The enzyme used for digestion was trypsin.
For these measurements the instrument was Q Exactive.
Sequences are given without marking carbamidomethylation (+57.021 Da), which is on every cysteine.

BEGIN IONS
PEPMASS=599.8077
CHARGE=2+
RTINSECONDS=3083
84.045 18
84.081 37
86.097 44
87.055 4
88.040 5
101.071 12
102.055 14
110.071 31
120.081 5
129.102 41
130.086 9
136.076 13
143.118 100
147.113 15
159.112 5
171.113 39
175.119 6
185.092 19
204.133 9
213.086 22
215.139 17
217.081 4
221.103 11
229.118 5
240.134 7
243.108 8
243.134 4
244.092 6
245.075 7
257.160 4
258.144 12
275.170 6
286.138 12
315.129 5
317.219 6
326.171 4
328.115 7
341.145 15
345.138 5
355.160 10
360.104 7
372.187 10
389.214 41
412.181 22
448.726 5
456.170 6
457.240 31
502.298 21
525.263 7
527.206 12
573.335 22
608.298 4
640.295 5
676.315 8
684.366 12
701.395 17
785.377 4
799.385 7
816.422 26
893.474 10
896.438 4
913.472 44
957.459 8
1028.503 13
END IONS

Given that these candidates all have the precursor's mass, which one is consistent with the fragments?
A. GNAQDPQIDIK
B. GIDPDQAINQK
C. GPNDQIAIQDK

B (GIDPDQAINQK). Matched b and y ions per candidate: 2 for A, 12 for B and 1 for C.

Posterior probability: 0.99
Interpreted peaks:
84.045 immonium Q-NH3
84.081 immonium K-NH3
86.097 immonium L/I
87.055 immonium N
88.040 immonium D
101.071 immonium Q
129.102 y1-H2O
130.086 y1-NH3
143.118 a2
147.113 y1
171.113 b2
185.092 DP-CO internal
213.086 DP internal
229.118 ID internal
243.108 NQ internal
244.092 DQ internal
257.160 y2-H2O
258.144 a3
275.170 y2
286.138 b3
315.129 DQA internal
326.171 IDP internal
328.115 DPD internal
341.145 PDQ internal
372.187 y3-NH3
389.214 y3
412.181 PDQA internal
448.726 y8-NH3^2
456.170 DPDQ internal
457.240 y8^2
502.298 y4
525.263 PDQAI internal
573.335 y5
684.366 y6-NH3
701.395 y6
816.422 y7
896.438 y8-NH3
913.472 y8
1028.503 y9